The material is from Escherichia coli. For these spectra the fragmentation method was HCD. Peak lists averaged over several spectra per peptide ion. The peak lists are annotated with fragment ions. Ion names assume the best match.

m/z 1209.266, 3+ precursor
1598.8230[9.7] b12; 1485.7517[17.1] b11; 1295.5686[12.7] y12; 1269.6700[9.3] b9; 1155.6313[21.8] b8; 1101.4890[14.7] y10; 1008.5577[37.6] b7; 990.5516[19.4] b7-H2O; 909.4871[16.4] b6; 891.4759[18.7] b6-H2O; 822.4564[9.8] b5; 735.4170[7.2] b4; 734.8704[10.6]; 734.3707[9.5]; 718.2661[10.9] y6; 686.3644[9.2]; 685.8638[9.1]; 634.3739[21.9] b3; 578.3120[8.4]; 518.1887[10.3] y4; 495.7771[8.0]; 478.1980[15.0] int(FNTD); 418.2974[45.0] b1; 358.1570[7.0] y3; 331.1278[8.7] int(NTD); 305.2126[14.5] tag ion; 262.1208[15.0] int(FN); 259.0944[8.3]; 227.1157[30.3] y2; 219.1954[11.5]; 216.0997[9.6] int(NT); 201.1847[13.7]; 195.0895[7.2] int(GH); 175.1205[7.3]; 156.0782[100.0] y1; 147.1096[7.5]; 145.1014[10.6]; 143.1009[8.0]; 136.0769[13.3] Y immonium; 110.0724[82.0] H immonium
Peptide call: [iTRAQ8plex]-ITDTSSVFNTDLLYTIELGHGLNVAEC[Carbamidomethyl]MAH
Probability correct: 0.99
Modifications: an iTRAQ 8-plex tag on the N-terminus and carbamidomethylation on C27; Intensity explained: 83%; Cleavages seen: 17 of 29; From protein: Fumarate reductase flavoprotein subunit (frdA, P00363); Order not shown by the fragments: T2-D3, T10-D11, L13-L18, G19-H20, G21-V24, A25-E26